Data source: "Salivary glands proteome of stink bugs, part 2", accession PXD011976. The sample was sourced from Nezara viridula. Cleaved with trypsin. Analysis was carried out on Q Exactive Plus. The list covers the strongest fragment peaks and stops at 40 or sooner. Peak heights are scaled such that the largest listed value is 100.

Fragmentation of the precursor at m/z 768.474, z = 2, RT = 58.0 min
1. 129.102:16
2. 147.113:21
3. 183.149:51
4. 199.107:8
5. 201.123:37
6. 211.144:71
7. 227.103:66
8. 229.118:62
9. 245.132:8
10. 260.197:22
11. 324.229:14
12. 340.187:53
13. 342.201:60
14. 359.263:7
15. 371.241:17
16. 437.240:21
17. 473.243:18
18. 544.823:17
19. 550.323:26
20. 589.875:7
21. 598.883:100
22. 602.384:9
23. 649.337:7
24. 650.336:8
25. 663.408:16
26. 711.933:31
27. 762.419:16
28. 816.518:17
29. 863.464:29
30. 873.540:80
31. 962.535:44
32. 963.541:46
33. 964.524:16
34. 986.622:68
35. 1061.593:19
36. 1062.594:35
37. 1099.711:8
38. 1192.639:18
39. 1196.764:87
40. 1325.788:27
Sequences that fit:
1) IPEPILGTITAAVLK [very strong, 99%]
Modified residues: none | Chemical formula: C72H126N16O20 | Protein: mitogen-activated protein kinase kinase (NEZAVI_LOCUS15563, A0A9P0HV55) | Protein positions: 176-190
Peak identities: y1-H2O (129.102), y1 (147.113), a2 (183.149), internal-PE-CO (199.107), b2 (211.144), internal-PE (227.103), y2 (260.197), internal-PIL (324.229), b3 (340.187), y3 (359.263), b4 (437.240), b5 (550.323), y12-H2O++ (589.875), y12++ (598.883), y6 (602.384), b6 (663.408), y14++ (711.933), y8 (816.518), y9 (873.540), y10 (986.622), y11 (1099.711), y12 (1196.764)